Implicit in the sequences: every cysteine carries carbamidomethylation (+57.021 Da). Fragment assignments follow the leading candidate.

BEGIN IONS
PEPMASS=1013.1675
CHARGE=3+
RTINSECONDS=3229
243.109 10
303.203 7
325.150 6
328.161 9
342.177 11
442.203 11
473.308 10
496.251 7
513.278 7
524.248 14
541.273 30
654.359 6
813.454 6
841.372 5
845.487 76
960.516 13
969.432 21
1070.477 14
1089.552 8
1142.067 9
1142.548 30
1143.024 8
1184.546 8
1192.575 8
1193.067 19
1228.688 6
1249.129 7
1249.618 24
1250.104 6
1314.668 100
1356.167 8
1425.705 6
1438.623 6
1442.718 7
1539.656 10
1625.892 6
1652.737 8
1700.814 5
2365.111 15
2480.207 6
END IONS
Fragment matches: 1314.668 [y12] | 845.487 [y8] | 541.273 [b5] | 1193.067 [y21(2+) isotope] | 524.248 [b5-NH3] | 960.516 [y9] | 342.177 [QNV internal] | 442.203 [b4] | 473.308 [y5] | 243.109 [QN internal] | 328.161 [b3] | 1089.552 [y10] | 1192.575 [y21(2+)] | 513.278 [a5] | 1442.718 [y13] | 1249.129 [y22(2+)] | 303.203 [y3] | 654.359 [b6] | 1425.705 [y13-NH3] | 2480.207 [y22-NH3]
Plausible peptides:
1. AQQNVITPDENKEQQPQEDPFQGLGVK (0.90)
Chemical formula: C130H205N37O47; Cleavages seen: 11 of 26; From protein: SYO1-like TPR repeats domain-containing protein (SMACR_04804, A0A8S9A4B4); Neutral mass: 3036.481 Da; Order not shown by the fragments: A1-Q3, T7-Q14, P16-Q17, P20-Q22, G23-L24, G25-K27

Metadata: The sample derives from Sordaria macrospora. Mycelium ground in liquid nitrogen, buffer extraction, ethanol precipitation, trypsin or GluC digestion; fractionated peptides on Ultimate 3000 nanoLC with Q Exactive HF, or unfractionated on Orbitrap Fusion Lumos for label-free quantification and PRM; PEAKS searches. Conditions of this sample: strain: R19027 (wild type); genotype: wild type; genome: PRJNA391581; material: mycelium; time: 7 days; medium: BMM liquid medium; method: trypsin digestion, pH 8. Proteins were subjected to digestion with trypsin.